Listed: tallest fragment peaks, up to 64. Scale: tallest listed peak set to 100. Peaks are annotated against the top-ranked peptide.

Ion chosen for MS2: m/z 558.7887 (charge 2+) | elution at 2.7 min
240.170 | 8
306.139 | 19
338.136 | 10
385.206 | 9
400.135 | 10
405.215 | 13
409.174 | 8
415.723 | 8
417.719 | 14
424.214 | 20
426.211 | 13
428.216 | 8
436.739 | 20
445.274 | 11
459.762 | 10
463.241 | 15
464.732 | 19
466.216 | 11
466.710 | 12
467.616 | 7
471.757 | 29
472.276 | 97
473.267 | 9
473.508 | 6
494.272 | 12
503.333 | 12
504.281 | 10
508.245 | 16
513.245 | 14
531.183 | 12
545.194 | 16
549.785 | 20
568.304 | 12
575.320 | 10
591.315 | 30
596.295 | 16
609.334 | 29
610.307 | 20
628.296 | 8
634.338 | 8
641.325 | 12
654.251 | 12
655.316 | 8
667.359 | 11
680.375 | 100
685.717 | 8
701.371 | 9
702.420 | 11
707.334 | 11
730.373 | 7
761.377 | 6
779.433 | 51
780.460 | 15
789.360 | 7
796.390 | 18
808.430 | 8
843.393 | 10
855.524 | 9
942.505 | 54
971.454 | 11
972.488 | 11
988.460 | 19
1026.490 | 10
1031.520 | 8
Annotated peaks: 472.276 y4; 609.334 y5; 680.375 y6; 779.433 y7; 942.505 y8; 471.757 y8++; 338.136 b3; 508.245 b5; 463.241 y8-NH3++; 549.785 p-H2O++
Best match: SSYVAHPVEK
Probability correct: 0.99
Could also be: none
Chemical formula: C50H77N13O16 | Calculated mass: 1115.5611 Da | Mass error: +1.5 ppm | Backbone bonds with an ion: 5 of 9 | Source protein: Predicted gene 15229 (Gm15229, A0ABJ3HNY8) | Precursor neutral mass: 1115.563 Da

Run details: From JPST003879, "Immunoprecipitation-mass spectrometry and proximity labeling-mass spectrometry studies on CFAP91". Origin (species): Mus musculus. Experimental condition: method: nanoLC-MS/MS, timsTOF Pro. Protein digestion was performed with trypsin.